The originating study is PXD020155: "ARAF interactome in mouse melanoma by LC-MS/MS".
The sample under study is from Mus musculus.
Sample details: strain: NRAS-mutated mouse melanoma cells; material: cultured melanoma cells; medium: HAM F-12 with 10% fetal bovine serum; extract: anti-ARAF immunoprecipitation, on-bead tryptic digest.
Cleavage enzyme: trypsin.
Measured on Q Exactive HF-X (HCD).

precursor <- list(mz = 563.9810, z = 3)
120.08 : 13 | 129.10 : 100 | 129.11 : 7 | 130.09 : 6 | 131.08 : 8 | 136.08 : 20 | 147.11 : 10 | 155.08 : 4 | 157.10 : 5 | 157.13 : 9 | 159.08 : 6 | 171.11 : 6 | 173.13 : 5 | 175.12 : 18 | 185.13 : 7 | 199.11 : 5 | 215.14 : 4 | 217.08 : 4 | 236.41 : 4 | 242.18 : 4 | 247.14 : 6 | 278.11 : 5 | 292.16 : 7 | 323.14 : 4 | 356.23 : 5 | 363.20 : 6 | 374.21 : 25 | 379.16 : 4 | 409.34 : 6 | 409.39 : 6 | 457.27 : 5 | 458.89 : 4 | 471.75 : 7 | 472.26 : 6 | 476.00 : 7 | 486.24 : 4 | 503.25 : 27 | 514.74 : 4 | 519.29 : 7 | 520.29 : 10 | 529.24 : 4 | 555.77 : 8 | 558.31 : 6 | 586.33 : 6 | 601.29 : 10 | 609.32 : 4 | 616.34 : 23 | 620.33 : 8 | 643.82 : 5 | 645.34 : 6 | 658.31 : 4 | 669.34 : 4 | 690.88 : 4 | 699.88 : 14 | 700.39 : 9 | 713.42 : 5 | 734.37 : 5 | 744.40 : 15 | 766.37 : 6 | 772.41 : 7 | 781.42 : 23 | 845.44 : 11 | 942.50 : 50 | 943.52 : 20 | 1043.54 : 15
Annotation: 175.12 (y1+), 374.21 (y4+), 503.25 (y5+), 616.34 (y6+), 744.40 (y7+), 845.44 (y8+), 942.50 (y9+), 471.75 (y9++), 1043.54 (y10+), 586.33 (y11++), 699.88 (y14++), 781.42 (y15++), 292.16 (b2+), 519.29 (b5+), 690.88 (y14-H2O++), 772.41 (y15-H2O++), 558.31 (prec-NH3+++), 171.11 (GL internal), 199.11 (TP internal), 242.18 (LK internal), 278.11 (YGG internal), 356.23 (GGLK internal), 129.11 (immonium R), 136.08 (immonium Y)
Top candidate: KYGGLKTPTQLEGAAR [confident]
Mods: none; Chemical formula: C74H124N22O23; Calculated mass: 1688.9210 Da; Precursor error: +0.1 ppm; Matched intensity: 47%; Bonds covered: 11 of 15; Protein match: Metastasis-associated protein MTA2 (Mta2, Q9R190); Protein positions: 400-415; Taxon: Mus musculus; Order not fixed by the main ion series: G3-L5, G13-A15